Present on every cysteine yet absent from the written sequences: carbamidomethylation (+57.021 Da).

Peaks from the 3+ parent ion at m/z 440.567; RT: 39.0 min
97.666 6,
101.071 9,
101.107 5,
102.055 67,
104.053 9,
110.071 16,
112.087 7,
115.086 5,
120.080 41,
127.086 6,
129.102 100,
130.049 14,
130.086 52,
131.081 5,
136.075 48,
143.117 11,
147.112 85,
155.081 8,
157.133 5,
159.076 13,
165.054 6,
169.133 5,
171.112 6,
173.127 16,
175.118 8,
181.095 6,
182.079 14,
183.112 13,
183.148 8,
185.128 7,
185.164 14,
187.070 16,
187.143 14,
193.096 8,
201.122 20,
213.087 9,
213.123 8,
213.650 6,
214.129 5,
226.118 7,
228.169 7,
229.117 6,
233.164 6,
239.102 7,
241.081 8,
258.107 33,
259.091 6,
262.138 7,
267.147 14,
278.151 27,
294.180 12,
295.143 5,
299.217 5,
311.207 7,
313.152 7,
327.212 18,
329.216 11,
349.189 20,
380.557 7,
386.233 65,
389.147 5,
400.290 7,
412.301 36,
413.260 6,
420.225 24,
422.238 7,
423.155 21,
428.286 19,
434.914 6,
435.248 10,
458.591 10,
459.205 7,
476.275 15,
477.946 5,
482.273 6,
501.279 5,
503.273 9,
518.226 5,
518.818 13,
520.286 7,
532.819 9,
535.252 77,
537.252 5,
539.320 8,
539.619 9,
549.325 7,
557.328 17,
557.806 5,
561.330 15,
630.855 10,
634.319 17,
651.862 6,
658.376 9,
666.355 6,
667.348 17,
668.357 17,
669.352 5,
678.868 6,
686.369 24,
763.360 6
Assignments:
mz,ion
147.112,y1 +K
278.151,y2 +M
349.189,y3 +A
420.225,y4 +A
535.252,y5 +N(deam)
634.319,y6 +V
763.360,y7 +E
228.169,b2 +KV
329.216,b3 +T
428.286,b4 +V
557.328,b5 +E
686.369,b6 +E
129.102,y1-H2O
130.086,y1-NH3
518.226,y5-NH3
311.207,b3-H2O
539.320,b5-H2O
668.357,b6-H2O
101.107,a1
400.290,a4
658.376,a6
258.107,N(deam)AA internal
389.147,N(deam)AAM internal
459.205,TVEE internal
102.055,immonium E
104.053,immonium M
Best hit: KVTVEEVN(deam)AAMK
Chance of being right: 0.99
Formula: C56H98N14O20S; Matched intensity: 45%; Backbone bonds with an ion: 10 of 11

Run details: The protein sample was treated with trypsin for digestion. Setup: Q Exactive Plus, HCD.